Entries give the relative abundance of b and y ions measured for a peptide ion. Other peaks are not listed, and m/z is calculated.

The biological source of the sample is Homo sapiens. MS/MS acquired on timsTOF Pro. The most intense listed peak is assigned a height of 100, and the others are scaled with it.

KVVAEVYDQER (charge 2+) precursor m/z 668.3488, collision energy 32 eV
  327.239 / 18 <b(3)>
  527.319 / 58 <b(5)>
  547.247 / 40 <y(4)>
  626.387 / 39 <b(6)>
  710.310 / 75 <y(5)>
  809.379 / 61 <y(6)>
  938.421 / 84 <y(7)>
  1009.458 / 81 <y(8)>
  1108.527 / 100 <y(9)>
  1207.595 / 81 <y(10)>

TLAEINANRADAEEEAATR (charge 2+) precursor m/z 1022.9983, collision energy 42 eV
  418.241 / 71 <y(4)>
  547.283 / 21 <y(5)>
  676.326 / 58 <y(6)>
  876.406 / 100 <y(8)>
  1169.591 / 17 <b(11)>
  1498.713 / 85 <b(14)>
  1627.756 / 60 <b(15)>

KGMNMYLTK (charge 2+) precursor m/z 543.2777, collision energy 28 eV
  248.160 / 38 <y(2)>
  431.207 / 50 <b(4)>
  524.308 / 43 <y(4)>
  562.248 / 12 <b(5)>
  655.348 / 47 <y(5)>
  725.311 / 53 <b(6)>
  769.391 / 50 <y(6)>
  838.395 / 45 <b(7)>
  900.432 / 100 <y(7)>
  939.443 / 10 <b(8)>
  957.453 / 56 <y(8)>

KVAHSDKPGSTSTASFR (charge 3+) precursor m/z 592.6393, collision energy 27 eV
  299.208 / 36 <b(3)>
  319.666 / 100 <b(6)^2+>
  432.240 / 40 <b(8)^2+>
  480.257 / 15 <y(4)>
  504.267 / 59 <b(10)^2+>
  569.796 / 52 <y(11)^2+>
  581.304 / 43 <y(5)>
  627.310 / 42 <y(12)^2+>
  638.326 / 24 <b(6)>
  668.336 / 17 <y(6)>
  670.826 / 35 <y(13)^2+>
  739.355 / 37 <y(14)^2+>
  769.384 / 77 <y(7)>
  774.874 / 51 <y(15)^2+>
  824.408 / 47 <y(16)^2+>
  856.416 / 52 <y(8)>
  913.437 / 41 <y(9)>
  1010.490 / 41 <y(10)>
  1138.585 / 9 <y(11)>
  1253.612 / 28 <y(12)>
  1340.644 / 22 <y(13)>

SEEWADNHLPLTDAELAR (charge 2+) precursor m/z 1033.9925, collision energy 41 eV
  559.320 / 51 <y(5)>
  718.268 / 40 <b(6)>
  775.394 / 46 <y(7)>
  888.479 / 100 <y(8)>
  969.370 / 18 <b(8)>
  985.531 / 49 <y(9)>
  1082.454 / 75 <b(9)>
  1235.674 / 65 <y(11)>
  1508.665 / 63 <b(13)>

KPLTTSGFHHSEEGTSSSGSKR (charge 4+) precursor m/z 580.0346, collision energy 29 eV
  267.653 / 48 <y(5)^2+>
  354.685 / 49 <y(7)^2+>
  390.246 / 42 <y(3)>
  405.209 / 100 <y(8)^2+>
  440.287 / 53 <b(4)>
  447.267 / 23 <y(4)>
  498.241 / 35 <y(10)^2+>
  534.299 / 63 <y(5)>
  541.334 / 36 <b(5)>
  553.791 / 44 <b(10)^2+>
  562.763 / 67 <y(11)^2+>
  597.307 / 36 <b(11)^2+>
  606.279 / 43 <y(12)^2+>
  621.331 / 74 <y(6)>
  628.366 / 66 <b(6)>
  674.808 / 21 <y(13)^2+>
  685.388 / 25 <b(7)>
  708.363 / 25 <y(7)>
  726.349 / 73 <b(13)^2+>
  743.337 / 12 <y(14)^2+>
  754.860 / 35 <b(14)^2+>
  809.411 / 27 <y(8)>
  832.456 / 9 <b(8)>
  845.382 / 22 <y(16)^2+>
  888.898 / 24 <y(17)^2+>
  969.515 / 9 <b(9)>
  989.946 / 47 <y(19)^2+>
  1211.550 / 10 <y(12)>
  1348.609 / 9 <y(13)>

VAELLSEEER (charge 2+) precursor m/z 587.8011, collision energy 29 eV
  300.155 / 60 <b(3)>
  413.239 / 69 <b(4)>
  433.204 / 68 <y(3)>
  562.247 / 90 <y(4)>
  649.279 / 100 <y(5)>
  762.363 / 30 <y(6)>
  875.447 / 12 <y(7)>

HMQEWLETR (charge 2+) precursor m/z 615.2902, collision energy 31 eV
  269.107 / 65 <b(2)>
  276.167 / 60 <y(2)>
  397.165 / 37 <b(3)>
  405.209 / 44 <y(3)>
  518.293 / 32 <y(4)>
  526.208 / 25 <b(4)>
  704.373 / 78 <y(5)>
  712.287 / 29 <b(5)>
  833.415 / 48 <y(6)>
  954.414 / 8 <b(7)>
  961.474 / 100 <y(7)>
  1092.514 / 36 <y(8)>

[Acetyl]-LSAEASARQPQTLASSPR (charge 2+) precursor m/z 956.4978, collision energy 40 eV
  443.214 / 27 <b(4)>
  672.320 / 16 <b(7)>
  956.480 / 15 <b(9)>
  956.516 / 100 <y(9)>
  1395.723 / 9 <b(13)>

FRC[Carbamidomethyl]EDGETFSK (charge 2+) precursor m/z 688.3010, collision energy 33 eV
  234.145 / 70 <y(2)>
  304.177 / 38 <b(2)>
  381.213 / 46 <y(3)>
  482.261 / 100 <y(4)>
  593.250 / 62 <b(4)>
  668.325 / 83 <y(6)>
  708.277 / 90 <b(5)>
  765.298 / 55 <b(6)>
  783.352 / 29 <y(7)>
  894.341 / 76 <b(7)>
  912.395 / 27 <y(8)>
  995.389 / 11 <b(8)>
  1072.425 / 46 <y(9)>
  1142.457 / 84 <b(9)>
  1229.489 / 11 <b(10)>